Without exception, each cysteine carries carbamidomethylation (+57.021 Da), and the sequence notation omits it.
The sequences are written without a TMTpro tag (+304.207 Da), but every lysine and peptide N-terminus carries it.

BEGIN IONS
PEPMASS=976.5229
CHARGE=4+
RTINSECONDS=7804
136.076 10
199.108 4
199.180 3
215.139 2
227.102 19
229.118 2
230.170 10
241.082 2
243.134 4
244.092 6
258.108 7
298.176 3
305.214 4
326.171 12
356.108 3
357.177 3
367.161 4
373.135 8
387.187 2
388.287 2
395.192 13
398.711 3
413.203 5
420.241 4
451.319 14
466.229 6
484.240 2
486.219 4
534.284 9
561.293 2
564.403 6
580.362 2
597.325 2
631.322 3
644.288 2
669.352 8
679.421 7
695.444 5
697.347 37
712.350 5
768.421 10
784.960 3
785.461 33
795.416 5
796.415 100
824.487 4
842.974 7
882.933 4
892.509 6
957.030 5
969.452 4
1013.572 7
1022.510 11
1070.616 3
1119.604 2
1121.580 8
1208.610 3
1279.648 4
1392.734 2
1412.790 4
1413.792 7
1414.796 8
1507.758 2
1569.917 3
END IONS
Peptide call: DNYVPEVSALDQEIIEVDPDTKEMLK [near certain, 99%]
Molecular formula: C154[13C]21H283N33[15N]6O57S
Error: -1.7 ppm
Cleavages seen: 20 of 25
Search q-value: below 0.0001
Source protein: Small ribosomal subunit protein eS17 (RPS17, P08708)
Position in protein: 82-107
Protein's organism: Homo sapiens
Observed mass: 3902.062 Da
Residues the ladder does not order: P5-E6, Q12-I14, P19-D20, T21-K22
Fragment ions:
m/z 451.319: y1
m/z 564.403: y2
m/z 695.444: y3
m/z 824.487: y4
m/z 679.421: y6^2+
m/z 1569.917: y8
m/z 785.461: y8^2+
m/z 842.974: y9^2+
m/z 892.509: y10^2+
m/z 957.030: y11^2+
m/z 1013.572: y12^2+
m/z 420.241: b1
m/z 534.284: b2
m/z 697.347: b3
m/z 796.415: b4
m/z 1022.510: b6
m/z 1121.580: b7
m/z 1208.610: b8
m/z 1279.648: b9
m/z 1392.734: b10
m/z 1507.758: b11
m/z 669.352: a3
m/z 768.421: a4
m/z 199.108: int PE-28
m/z 215.139: int EI-28
m/z 227.102: int PE
m/z 229.118: int EV
m/z 243.134: int EI
m/z 244.092: int DQ
m/z 258.108: int QE
m/z 326.171: int VPE
m/z 357.177: int LDQ
m/z 373.135: int DQE
m/z 387.187: int EVSA
m/z 413.203: int PEVS
m/z 484.240: int PEVSA
m/z 486.219: int LDQE
m/z 597.325: int PEVSAL
m/z 136.076: imm(Y)
m/z 305.214: tag ion

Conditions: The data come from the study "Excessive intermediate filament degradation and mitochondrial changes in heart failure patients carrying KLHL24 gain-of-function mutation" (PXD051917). Organism(s): Homo sapiens. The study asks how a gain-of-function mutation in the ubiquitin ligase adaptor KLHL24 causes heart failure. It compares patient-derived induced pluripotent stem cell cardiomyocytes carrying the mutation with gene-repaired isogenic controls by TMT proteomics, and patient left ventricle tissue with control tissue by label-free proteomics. Digestion protease: trypsin. The measurements used Orbitrap Exploris 480 as the mass spectrometer and HCD for fragmentation.